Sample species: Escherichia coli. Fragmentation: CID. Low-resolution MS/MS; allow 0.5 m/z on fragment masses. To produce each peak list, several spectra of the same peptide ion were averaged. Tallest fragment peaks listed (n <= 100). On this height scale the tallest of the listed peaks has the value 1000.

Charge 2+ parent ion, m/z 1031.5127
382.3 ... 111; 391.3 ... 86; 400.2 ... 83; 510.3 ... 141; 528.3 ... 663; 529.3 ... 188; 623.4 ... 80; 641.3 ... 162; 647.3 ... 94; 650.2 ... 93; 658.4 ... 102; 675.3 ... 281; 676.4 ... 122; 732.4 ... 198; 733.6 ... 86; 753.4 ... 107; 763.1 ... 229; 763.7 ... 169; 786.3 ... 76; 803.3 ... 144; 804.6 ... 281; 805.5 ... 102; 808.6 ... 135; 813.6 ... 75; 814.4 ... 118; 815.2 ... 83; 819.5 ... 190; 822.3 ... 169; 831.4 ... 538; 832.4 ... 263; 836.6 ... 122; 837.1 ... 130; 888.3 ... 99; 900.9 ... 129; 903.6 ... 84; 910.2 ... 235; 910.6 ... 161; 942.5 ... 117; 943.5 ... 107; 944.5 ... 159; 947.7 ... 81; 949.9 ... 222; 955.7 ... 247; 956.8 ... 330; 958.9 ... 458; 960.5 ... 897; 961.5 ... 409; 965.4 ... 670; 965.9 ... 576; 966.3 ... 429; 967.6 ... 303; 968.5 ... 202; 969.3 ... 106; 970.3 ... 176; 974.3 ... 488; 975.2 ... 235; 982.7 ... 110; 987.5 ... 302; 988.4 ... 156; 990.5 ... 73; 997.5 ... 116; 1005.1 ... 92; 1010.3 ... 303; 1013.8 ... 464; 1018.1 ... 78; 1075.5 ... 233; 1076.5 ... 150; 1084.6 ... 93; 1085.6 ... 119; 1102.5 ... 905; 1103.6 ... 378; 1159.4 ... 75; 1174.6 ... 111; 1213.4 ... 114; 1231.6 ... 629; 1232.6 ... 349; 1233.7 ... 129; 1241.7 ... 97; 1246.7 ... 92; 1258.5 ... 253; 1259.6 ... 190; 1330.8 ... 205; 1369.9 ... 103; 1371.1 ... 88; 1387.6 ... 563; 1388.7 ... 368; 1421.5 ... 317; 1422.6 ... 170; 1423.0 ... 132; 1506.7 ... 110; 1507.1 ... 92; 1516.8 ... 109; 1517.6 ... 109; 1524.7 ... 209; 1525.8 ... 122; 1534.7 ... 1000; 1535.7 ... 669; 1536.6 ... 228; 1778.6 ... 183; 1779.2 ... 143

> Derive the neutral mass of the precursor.
The expression (m/z − 1.00728) × 2 evaluates to 2061.011 Da.

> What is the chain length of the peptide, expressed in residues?
18 residues.

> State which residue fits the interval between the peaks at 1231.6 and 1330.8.
The peaks are 99.2 apart, matching valine (V) with residue mass 99.1.

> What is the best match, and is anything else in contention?
DQFFHGVGVDGVYLPFHK (0.99)

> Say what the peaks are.
391.3 b3, 510.3 y4-H2O or a4, 528.3 y4, 529.3 y4 isotope, 623.4 y5-H2O, 641.3 y5, 647.3 a5, 675.3 b5, 676.4 b5 isotope, 732.4 b6, 733.6 b6 isotope, 763.1 y14^2+, 786.3 y6-H2O, 803.3 a7, 814.4 b7-NH3, 831.4 b7, 832.4 b7 isotope, 836.6 y15^2+, 888.3 b8, 903.6 y7, 910.2 y16^2+, 942.5 y8-H2O, 960.5 y8, 961.5 y8 isotope, 974.3 y17^2+, 987.5 b9, 988.4 b9 isotope, 1075.5 y9, 1076.5 y9 isotope, 1102.5 b10, 1103.6 b10 isotope, 1159.4 b11, 1174.6 y10, 1231.6 y11, 1232.6 y11 isotope, 1258.5 b12, 1259.6 b12 isotope, 1330.8 y12, 1387.6 y13, 1388.7 y13 isotope, 1506.7 a14 or y14-H2O, 1516.8 b14-H2O, 1524.7 y14, 1525.8 y14 isotope, 1534.7 b14, 1535.7 b14 isotope

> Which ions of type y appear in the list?
y4, y5, y7, y8, y9, y10, y11, y12, y13, y14, y15, y16 and y17.

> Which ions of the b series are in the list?
b3, b5, b6, b7, b8, b9, b10, b11, b12 and b14.